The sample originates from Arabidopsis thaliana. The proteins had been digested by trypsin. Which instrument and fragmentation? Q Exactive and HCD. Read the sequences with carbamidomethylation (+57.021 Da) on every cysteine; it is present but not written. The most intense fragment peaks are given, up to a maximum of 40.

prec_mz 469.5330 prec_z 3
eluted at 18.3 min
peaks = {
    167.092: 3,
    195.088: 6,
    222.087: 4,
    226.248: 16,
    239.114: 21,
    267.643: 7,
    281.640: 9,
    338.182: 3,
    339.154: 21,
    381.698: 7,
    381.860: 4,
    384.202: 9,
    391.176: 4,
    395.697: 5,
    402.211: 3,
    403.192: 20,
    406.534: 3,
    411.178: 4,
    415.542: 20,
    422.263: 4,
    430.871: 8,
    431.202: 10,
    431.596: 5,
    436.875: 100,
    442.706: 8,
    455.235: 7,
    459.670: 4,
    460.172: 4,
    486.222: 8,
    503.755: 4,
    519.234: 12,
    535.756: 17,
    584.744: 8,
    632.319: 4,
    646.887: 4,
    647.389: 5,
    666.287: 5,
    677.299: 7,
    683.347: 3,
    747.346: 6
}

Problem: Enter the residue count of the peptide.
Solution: Peptide length = 11 residues.

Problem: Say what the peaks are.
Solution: y9 2+ = 584.74, b2 +TH = 239.11, b3 +V = 338.18, b5 2+ +SH = 281.64, b6 +D = 677.30, b6 2+ = 339.15, b7 2+ +I = 395.70, y3-H3PO4 = 391.18, y4-H3PO4 = 519.23, y5-H3PO4 = 632.32, y6-H3PO4 = 747.35, y7-H3PO4 2+ = 442.71, y8-H3PO4 2+ = 486.22, y9-H3PO4 2+ = 535.76, precursor-H3PO4 3+ = 436.88

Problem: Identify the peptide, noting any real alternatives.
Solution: THVSHDIQM[+15.9949]S[+79.9663]R, confident

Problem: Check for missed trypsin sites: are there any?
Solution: Missed cleavages: none.

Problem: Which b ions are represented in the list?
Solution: b2, b3, b5, b6 and b7.

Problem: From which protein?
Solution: Receptor-like protein 4 (RLP4, F4HWL3), residues 595 to 605; the same sequence is also encoded elsewhere (other genes: 2).